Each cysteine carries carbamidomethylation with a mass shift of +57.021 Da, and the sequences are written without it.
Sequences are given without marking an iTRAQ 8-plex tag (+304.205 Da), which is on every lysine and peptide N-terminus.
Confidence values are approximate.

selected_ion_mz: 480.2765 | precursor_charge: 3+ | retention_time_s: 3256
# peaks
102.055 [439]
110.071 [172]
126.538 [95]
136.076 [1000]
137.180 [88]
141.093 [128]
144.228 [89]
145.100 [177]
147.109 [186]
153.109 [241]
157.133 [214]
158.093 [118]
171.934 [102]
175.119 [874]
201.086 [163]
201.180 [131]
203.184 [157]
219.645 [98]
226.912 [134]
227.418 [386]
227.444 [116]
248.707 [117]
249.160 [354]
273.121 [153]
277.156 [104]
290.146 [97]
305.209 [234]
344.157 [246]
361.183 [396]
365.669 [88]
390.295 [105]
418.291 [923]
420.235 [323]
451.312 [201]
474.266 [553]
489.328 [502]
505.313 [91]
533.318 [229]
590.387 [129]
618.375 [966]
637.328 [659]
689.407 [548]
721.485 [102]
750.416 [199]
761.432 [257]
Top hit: LAEALYIADR
Match probability: 99%
PTMs: only the fixed ones; Explained intensity: 67%; Cleavages seen: 9 of 9; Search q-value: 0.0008; Neutral mass: 1437.808 Da
Peaks accounted for: 102.055: immonium E; 136.076: immonium Y; 158.093: y1-NH3; 175.119: y1; 201.086: AE internal; 249.160: LY-CO internal; 273.121: y2-NH3; 277.156: LY internal; 290.146: y2; 344.157: y3-NH3; 361.183: y3; 390.295: a1; 418.291: b1; 474.266: y4; 489.328: b2; 590.387: a3; 618.375: b3; 637.328: y5; 689.407: b4; 750.416: y6

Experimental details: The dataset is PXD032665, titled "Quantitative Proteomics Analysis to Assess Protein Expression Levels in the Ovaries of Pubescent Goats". The analysed material came from Capra hircus. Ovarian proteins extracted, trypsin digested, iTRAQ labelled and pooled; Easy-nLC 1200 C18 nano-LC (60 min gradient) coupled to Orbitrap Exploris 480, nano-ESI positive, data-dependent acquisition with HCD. Sample conditions: strain: Anhui white goat; material: ovary; itraq mix: prepubertal and pubertal ovaries. The digestion used trypsin.